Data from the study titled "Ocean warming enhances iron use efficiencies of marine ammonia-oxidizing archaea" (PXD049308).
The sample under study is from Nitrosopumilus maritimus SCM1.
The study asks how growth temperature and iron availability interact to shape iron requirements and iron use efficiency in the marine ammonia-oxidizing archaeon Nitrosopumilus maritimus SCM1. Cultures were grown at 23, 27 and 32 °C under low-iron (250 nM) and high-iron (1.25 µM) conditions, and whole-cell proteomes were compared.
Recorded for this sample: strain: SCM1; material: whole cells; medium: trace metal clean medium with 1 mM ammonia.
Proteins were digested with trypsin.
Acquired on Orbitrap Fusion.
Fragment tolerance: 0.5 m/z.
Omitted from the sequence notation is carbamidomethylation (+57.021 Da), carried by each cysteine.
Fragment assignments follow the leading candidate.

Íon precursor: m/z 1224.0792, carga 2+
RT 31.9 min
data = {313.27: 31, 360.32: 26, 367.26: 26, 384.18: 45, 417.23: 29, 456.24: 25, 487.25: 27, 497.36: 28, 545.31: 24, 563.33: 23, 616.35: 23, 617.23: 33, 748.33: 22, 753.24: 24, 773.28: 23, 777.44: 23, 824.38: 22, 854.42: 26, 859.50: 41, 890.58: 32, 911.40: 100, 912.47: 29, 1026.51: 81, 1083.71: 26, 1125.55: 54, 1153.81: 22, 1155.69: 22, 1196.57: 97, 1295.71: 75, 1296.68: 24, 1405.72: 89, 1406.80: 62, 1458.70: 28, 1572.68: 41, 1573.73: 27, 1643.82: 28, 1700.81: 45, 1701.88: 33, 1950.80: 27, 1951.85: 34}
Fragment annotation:
mz,ion
360.32,y3
753.24,y6
854.42,y7
911.40,y8
1026.51,y9
1125.55,y10
1196.57,y11
1295.71,y12
1458.70,y13
1572.68,y14
1643.82,y15
1700.81,y16
1950.80,y18
313.27,b3
384.18,b4
497.36,b5
367.26,b4-NH3
912.47,y8 isotope
1296.68,y12 isotope
1573.73,y14 isotope
1701.88,y16 isotope
1951.85,y18 isotope
Candidates: {"IAQALSYGANYVAVDGTYDDANR": "very strong"}
Modified residues: none; Molecular formula: C106H159N29O38; Calculated mass: 2446.1401 Da; Explained intensity: 62%; Bond coverage: 15 of 22; Protein: Threonine synthase (Nmar_1549, A9A4Z1); Residues: 160-182; Residues whose order the peaks leave open: I1-Q3, S6-Y7, Y18-D20, A21-R23